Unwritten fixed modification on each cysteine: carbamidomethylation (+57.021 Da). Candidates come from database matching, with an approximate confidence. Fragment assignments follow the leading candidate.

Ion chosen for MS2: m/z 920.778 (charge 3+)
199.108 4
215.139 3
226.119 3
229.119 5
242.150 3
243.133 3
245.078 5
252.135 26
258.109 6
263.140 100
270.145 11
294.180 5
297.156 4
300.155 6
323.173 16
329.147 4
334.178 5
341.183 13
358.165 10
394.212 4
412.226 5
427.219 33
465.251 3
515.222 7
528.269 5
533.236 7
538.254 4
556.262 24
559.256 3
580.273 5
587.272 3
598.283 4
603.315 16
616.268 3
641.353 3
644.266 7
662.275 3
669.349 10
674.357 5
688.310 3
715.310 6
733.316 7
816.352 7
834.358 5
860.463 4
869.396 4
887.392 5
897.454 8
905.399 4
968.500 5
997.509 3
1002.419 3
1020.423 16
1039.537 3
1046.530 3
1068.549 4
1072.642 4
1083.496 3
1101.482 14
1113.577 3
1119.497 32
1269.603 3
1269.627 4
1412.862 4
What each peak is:
- y2, 263.140
- y3, 334.178
- y6, 603.315
- y7, 674.357
- b3, 258.109
- b5, 533.236
- b6, 662.275
- b7, 733.316
- b8, 834.358
- b9, 905.399
- b10, 1020.423
- b11, 1119.497
- b5-H2O, 515.222
- b6-H2O, 644.266
- b7-H2O, 715.310
- b8-H2O, 816.352
- b9-H2O, 887.392
- b10-H2O, 1002.419
- b11-H2O, 1101.482
- internal PT, 199.108
- internal TL, 215.139
- internal LD, 229.119
- internal EL, 243.133
- internal DE, 245.078
- internal PAT-H2O, 252.135
- internal PAT, 270.145
- internal IDA, 300.155
- internal QEA, 329.147
- internal APAT, 341.183
- internal PTLD, 427.219
- internal PTLDE, 556.262
- internal PTLDEL, 669.349
Possible sequences:
1. EAGFQEATADVPTLDELIDAAPATAPF (90%)
Formula: C123H186N28O44; Calculated mass: 2759.3178 Da; Share of listed intensity explained: 73%; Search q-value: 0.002; Protein: Long-chain-fatty-acid--CoA ligase (lcfB1, A0ABY3YSN3); Species: Streptomyces rimosus; Measured neutral mass: 2759.312 Da; Peptide ends: one end was not made by the enzyme

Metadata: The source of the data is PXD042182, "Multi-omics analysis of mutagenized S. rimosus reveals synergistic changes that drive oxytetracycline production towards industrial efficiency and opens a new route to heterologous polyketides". Organism of origin: Streptomyces rimosus subsp. rimosus. Recorded for this sample: material: cells. The peptides come from proteins digested with trypsin. Instrument used: Q Exactive HF. Peaks come from MaxQuant's processed lists, in which most multiply charged fragments are given as 1+.